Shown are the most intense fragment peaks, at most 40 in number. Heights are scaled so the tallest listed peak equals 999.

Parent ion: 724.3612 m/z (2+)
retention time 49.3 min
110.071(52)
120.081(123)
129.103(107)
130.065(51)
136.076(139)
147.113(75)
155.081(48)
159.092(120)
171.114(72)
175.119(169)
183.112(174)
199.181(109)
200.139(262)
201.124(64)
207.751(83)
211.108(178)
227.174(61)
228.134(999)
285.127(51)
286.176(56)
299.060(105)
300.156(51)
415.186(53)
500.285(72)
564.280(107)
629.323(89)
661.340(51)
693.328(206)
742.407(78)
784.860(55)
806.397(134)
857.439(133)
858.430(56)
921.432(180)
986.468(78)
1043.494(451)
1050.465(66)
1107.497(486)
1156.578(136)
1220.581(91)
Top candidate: LNIGEDIEEM[Oxidation]LR (near certain)
Modifications: oxidation on M10 | Molecular formula: C60H102N16O23S | Calculated monoisotopic mass: 1446.7024 Da | Explained intensity: 66% | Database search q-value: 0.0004 | Neutral mass: 1446.708 Da | Order not fixed by the main ion series: L1-N2, G4-E5, D6-I7, E9-L11
Annotation: 171.114 (int. IG), 175.119 (y(1)), 200.139 (a(2)), 211.108 (b(2)-NH3), 228.134 (b(2)), 300.156 (int. IGE), 500.285 (y(4)-CH4SO), 564.280 (y(4)), 629.323 (y(5)-CH4SO), 693.328 (y(5)), 742.407 (y(6)-CH4SO), 857.439 (y(7)-CH4SO), 921.432 (y(7)), 1043.494 (y(9)-CH4SO), 1107.497 (y(9)), 1156.578 (y(10)-CH4SO), 1220.581 (y(10))

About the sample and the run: The digest was prepared with trypsin. MS instrument: Q Exactive | fragmentation: HCD.